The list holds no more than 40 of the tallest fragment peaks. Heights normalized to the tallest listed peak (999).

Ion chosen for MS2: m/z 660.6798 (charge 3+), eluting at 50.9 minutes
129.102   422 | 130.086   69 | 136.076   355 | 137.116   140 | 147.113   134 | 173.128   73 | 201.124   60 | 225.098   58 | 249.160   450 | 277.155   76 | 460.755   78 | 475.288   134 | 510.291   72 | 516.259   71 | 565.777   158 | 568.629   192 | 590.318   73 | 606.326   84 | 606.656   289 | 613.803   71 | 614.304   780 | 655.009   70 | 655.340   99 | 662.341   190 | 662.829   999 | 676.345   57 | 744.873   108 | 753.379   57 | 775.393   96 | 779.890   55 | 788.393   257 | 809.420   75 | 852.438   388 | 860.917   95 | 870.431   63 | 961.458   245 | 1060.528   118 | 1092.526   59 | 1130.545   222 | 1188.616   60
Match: YIKSHYKVGENADSQIK
Confidence: 0.99
Formula: C88H138N24O28; Intensity explained: 55%; Source protein: Histone H1.0 (H1-0, P07305)
Matched peaks:
249.16  a2
129.10  y1-H2O
852.44  y15²⁺
136.08  imm Y
788.39  y14²⁺
961.46  y9
568.63  y15³⁺
475.29  y4
147.11  y1
1060.53  y10
744.87  y13²⁺
655.34  prec-NH3³⁺ iso1
775.39  y7
860.92  b15²⁺
606.33  y16³⁺
460.76  b7²⁺
277.16  b2
590.32  y5
510.29  b8²⁺
516.26  int(KSHY)
655.01  prec-NH3³⁺
130.09  y1-NH3
1188.62  y11
225.10  int(SH)
676.35  y12²⁺
753.38  b13²⁺

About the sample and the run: The sample under study is from Homo sapiens. Recorded for this sample: material: prostate tissue, FFPE radical prostatectomy; extract: whole cell protein extract, FASP digest; method: super-SILAC spike-in, SAX fractionation, Q Exactive. Protease used: trypsin. Acquired with HCD fragmentation.